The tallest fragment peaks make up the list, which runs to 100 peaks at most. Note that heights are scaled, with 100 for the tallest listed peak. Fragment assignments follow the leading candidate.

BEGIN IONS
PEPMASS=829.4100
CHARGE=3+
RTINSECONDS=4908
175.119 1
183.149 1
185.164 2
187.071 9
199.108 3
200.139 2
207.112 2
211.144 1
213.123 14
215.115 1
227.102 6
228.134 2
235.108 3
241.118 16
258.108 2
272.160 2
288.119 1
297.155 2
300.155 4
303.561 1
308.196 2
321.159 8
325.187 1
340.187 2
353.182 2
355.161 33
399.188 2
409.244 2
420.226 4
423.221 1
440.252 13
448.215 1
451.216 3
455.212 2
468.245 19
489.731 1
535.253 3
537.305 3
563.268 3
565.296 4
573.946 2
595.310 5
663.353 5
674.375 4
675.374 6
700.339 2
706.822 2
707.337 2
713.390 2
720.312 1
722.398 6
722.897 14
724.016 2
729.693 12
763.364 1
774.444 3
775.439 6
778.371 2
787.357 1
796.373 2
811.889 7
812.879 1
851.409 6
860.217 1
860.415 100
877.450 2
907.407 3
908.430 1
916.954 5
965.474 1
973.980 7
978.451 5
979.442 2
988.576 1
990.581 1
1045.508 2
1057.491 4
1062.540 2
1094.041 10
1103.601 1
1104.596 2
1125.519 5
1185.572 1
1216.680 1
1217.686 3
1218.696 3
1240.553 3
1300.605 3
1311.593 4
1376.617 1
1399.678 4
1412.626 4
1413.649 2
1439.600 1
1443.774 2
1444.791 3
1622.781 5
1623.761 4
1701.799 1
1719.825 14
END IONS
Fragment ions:
321.159 y2
420.226 y3
535.253 y4
663.353 y5
778.371 y6
907.407 y7
978.451 y8
489.731 y8++
1125.519 y9
563.268 y9++
1240.553 y10
1311.593 y11
1412.626 y12
706.822 y12++
763.364 y13++
1622.781 y14
811.889 y14++
1719.825 y15
860.415 y15++
916.954 y16++
973.980 y17++
1045.508 y18++
1094.041 y19++
729.693 y19+++
187.071 b2
300.155 b3
1701.799 y15-H2O
851.409 y15-H2O++
965.474 y17-NH3++
272.160 a3
183.149 internal-IP-CO
200.139 internal-NL-CO
211.144 internal-IP
213.123 internal-PE(me)-CO
228.134 internal-NL
241.118 internal-PE(me)
258.108 internal-E(me)N
288.119 internal-TAD
308.196 internal-LPP
325.187 internal-NLP
355.161 internal-PE(me)N
409.244 internal-PPLT
468.245 internal-IPE(me)N
565.296 internal-PE(me)NLP
595.310 internal-PPLTAD
Leading candidate: DAIPE(me)NLPPLTADFAEDKDVC(pam)K
Confidence: probable, 90%
Formula: C109H172N26O38S; Monoisotopic mass: 2485.2047 Da; Matched intensity: 69%; Bond coverage: 19 of 21; Organism: Bos taurus; Residues whose order the peaks leave open: D1-A2, C21-K22

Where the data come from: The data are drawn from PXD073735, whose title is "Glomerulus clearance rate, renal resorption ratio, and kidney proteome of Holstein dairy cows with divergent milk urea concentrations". Origin (species): Bos taurus. Sample conditions: strain: German Holstein; material: kidney cortex and medulla; medium: total mixed ration, 15% crude protein. Digestion was done with trypsin. Spectrometer: Q Exactive HF.